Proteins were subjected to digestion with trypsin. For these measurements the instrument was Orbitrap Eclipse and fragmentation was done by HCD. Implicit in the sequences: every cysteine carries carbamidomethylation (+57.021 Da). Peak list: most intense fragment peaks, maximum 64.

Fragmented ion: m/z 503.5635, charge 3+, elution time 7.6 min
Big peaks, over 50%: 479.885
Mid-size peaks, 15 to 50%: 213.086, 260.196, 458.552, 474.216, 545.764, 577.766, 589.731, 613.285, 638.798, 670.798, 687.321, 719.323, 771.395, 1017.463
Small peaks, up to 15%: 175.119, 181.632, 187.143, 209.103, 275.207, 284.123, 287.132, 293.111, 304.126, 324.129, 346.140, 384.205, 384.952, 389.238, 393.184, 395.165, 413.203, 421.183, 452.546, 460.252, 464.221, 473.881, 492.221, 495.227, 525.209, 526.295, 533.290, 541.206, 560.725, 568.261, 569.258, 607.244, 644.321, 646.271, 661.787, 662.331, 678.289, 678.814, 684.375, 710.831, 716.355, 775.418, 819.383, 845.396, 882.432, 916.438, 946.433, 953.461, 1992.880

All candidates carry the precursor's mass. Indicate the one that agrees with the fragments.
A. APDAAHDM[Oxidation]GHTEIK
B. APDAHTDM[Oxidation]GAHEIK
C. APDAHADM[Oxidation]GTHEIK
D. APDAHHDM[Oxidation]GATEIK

Answer: C (APDAHADM[Oxidation]GTHEIK).

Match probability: 99%
What each peak is: [(260.196, "y2"), (284.123, "b3"), (324.129, "internal DAH"), (389.238, "y3"), (395.165, "internal DAHA"), (421.183, "internal PDAH"), (464.221, "a5"), (474.216, "b5-H2O"), (479.885, "y13³⁺"), (492.221, "b5"), (526.295, "y4"), (545.764, "y10-CH4SO²⁺"), (560.725, "b11²⁺"), (569.258, "y10-NH3²⁺"), (577.766, "y10²⁺"), (607.244, "internal PDAHAD"), (613.285, "y11²⁺"), (638.798, "y12-CH4SO²⁺"), (661.787, "y12-H2O²⁺"), (670.798, "y12²⁺"), (678.289, "b7"), (684.375, "y6"), (687.321, "y13-CH4SO²⁺"), (719.323, "y13²⁺"), (882.432, "y8-CH4SO"), (946.433, "y8"), (953.461, "y9-CH4SO"), (1017.463, "y9")]